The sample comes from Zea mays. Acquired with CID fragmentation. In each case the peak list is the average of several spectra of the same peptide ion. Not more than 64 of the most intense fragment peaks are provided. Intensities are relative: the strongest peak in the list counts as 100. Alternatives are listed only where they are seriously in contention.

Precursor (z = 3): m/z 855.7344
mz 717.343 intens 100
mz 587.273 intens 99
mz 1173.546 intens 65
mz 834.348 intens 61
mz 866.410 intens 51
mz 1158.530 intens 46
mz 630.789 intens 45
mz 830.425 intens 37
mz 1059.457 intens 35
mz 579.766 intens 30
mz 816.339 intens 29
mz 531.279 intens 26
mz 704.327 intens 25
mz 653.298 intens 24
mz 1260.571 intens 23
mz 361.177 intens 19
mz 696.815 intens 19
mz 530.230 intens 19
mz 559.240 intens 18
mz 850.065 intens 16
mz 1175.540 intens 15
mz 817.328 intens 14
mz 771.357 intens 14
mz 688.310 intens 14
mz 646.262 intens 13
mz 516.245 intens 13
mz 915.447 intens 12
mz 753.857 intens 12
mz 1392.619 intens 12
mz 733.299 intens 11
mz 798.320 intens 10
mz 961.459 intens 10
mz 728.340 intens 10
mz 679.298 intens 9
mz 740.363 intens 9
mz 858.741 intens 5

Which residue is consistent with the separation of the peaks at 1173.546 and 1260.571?
The distance between the peaks is 87.025, which fits the residue mass of serine (S), 87.032.

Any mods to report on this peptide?
Modifications to report: none.

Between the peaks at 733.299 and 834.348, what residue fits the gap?
Delta = 101.049; match: threonine (T) (residue mass 101.048).

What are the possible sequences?
SQSQQSSTPGAVFSPDMIGEAVADR
Assignment confidence: confident, 99%
Also possible: none

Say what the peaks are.
y3 = 361.177; y5 = 531.279; y7 = 717.343; y8 = 830.425; y9 = 961.459; y11 = 1173.546; y11^2+ = 587.273; y12 = 1260.571; y12^2+ = 630.789; y13^2+ = 704.327; y14^2+ = 753.857; y17^2+ = 866.410; y23^2+ = 1175.540; b5 = 559.240; b6 = 646.262; b7 = 733.299; b8 = 834.348; b11 = 1059.457; b12 = 1158.530; b14 = 1392.619; y10-NH3^2+ = 530.230; b8-H2O = 816.339; b8-NH3 = 817.328